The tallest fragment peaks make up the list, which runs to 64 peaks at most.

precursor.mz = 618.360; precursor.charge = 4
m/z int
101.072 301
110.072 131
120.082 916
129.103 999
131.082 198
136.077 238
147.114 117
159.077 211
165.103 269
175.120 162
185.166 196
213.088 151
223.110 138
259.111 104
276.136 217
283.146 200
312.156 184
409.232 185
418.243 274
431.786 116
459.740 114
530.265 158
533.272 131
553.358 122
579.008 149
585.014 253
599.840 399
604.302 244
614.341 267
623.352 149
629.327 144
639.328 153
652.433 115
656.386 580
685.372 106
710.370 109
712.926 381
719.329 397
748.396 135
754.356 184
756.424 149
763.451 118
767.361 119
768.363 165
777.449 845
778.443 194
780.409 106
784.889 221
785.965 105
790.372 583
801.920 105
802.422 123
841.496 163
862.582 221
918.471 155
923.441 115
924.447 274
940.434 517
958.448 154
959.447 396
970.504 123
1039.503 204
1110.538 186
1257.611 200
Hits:
#1 LVKEGFDIHPEVMIPLVIHKR	0.90
Theoretical neutral mass: 2469.3930 Da
Matched intensity: 17%
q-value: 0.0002
From protein: Pyruvate, phosphate dikinase (DEACI_1288, A0A8S0X7P4)
Location: 695-715
Protein's organism: Acididesulfobacillus acetoxydans
Precursor neutral mass: 2469.411 Da
Residues the ladder does not order: L1-D7, I8-M13, P15-L16, I18-K20
Fragment matches: y1 175.120, y4 553.358, y5 652.433, y7++ 431.786, y14++ 841.496, b13++ 748.396, b6-H2O 656.386, a2 185.166, H immonium 110.072, F immonium 120.082
Likely interfering peptide: RYDVQRVPALILEKADADSGVR [z=4] - y4 418.243, y5 533.272, y8 790.372, y9 918.471

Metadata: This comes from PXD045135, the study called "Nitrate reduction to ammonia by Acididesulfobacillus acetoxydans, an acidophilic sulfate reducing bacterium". Organism(s): Acididesulfobacillus acetoxydans. Recorded for this sample: strain: DSM 29876; material: cells; medium: anoxic basal medium with glycerol and yeast extract; time: mid-exponential phase; treatment: nitrate as electron acceptor (20 mM nitrate). Peptides were produced with trypsin as the protease. Measured on Orbitrap Exploris 480 (HCD).